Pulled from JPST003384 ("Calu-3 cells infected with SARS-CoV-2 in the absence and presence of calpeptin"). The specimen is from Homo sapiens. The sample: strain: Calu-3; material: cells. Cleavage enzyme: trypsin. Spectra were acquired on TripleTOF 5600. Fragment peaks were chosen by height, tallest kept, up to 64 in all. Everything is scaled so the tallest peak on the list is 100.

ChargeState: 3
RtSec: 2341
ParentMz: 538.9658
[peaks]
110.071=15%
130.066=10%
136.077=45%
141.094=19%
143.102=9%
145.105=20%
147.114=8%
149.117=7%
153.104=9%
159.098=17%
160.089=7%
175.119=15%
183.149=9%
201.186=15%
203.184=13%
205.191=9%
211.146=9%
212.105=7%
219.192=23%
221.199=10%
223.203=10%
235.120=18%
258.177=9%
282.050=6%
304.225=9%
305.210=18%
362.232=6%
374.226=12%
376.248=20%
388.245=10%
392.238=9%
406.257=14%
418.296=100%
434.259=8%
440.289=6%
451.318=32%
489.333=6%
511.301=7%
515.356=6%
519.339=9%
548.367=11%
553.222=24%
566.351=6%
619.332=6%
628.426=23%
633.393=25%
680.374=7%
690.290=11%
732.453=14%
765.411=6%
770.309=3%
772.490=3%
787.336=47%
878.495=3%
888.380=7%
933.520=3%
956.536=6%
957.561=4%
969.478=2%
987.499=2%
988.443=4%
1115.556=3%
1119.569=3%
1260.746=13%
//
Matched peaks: 110.071 Imm-H, 175.119 y1, 305.210 cleaved tag, 418.296 b1, 515.356 b2, 553.222 y4, 628.426 b3, 690.290 y5, 770.309 y6-NH3, 787.336 y6, 888.380 y7
Peptide: [+304.2054]-LPLVTPHTQC[+45.9877]R, near certain, 99%
Theoretical neutral mass: 1613.8689 Da
Error: +4.2 ppm
Explained intensity: 32%
Cleavages seen: 8 of 10
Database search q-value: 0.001
From protein: 26S proteasome regulatory subunit 4 (PSMC1, P62191)
Protein positions: 49-59
Species: Homo sapiens
Precursor neutral mass: 1613.876 Da
Order not fixed by the main ion series: T8-C10